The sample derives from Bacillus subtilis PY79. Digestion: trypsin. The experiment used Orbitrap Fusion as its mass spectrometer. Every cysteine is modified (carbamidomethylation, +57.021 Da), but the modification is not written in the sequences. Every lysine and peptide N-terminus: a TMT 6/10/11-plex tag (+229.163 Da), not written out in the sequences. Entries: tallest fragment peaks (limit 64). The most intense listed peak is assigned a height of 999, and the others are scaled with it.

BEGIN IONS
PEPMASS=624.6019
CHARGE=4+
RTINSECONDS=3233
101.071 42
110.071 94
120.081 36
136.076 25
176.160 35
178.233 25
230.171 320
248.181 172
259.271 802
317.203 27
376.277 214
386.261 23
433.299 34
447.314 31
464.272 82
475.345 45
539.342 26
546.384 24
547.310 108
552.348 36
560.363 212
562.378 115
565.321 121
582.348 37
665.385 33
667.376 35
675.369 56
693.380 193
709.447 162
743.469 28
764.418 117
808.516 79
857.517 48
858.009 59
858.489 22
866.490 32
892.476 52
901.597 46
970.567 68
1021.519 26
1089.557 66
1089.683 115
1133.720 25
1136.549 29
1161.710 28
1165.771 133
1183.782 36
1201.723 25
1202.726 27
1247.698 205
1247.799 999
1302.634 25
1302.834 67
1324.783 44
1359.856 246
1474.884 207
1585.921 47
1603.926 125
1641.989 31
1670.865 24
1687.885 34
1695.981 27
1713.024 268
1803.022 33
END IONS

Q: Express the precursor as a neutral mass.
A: M = (m/z − 1.00728) × 4 = 2494.378 Da.

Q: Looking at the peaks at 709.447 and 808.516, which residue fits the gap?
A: They sit 99.069 apart, and that matches valine (V) (residue mass 99.068).

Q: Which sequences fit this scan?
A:
1. SFTQAQEDGHKVFSVK	0.99

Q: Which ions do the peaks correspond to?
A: 376.28 [y1], 475.35 [y2], 562.38 [y3], 709.45 [y4], 808.52 [y5], 1165.77 [y6], 1302.83 [y7], 1359.86 [y8], 1474.88 [y9], 1603.93 [y10], 866.49 [y11++], 1803.02 [y12], 317.20 [b1], 464.27 [b2], 565.32 [b3], 693.38 [b4], 764.42 [b5], 892.48 [b6], 1021.52 [b7], 1136.55 [b8], 1687.89 [b11], 1585.92 [y10-H2O], 547.31 [b3-H2O], 675.37 [b4-H2O], 1670.87 [b11-NH3], 665.39 [a4], 552.35 [internal GHK], 667.38 [internal DGHK], 101.07 [imm Q], 110.07 [imm H], 120.08 [imm F], 230.17 [tag ion]

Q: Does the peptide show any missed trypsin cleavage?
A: The chain stayed uncut after K11, which makes 1.

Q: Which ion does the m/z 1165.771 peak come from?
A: At m/z 1165.771 the ion is y6, which denotes the last 6 residues (KVFSVK), charge 1+.

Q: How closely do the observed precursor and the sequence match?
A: The calculated m/z is 624.6020, so the error is -0.1 ppm.

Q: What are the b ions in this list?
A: b1, b2, b3, b4, b5, b6, b7, b8 and b11.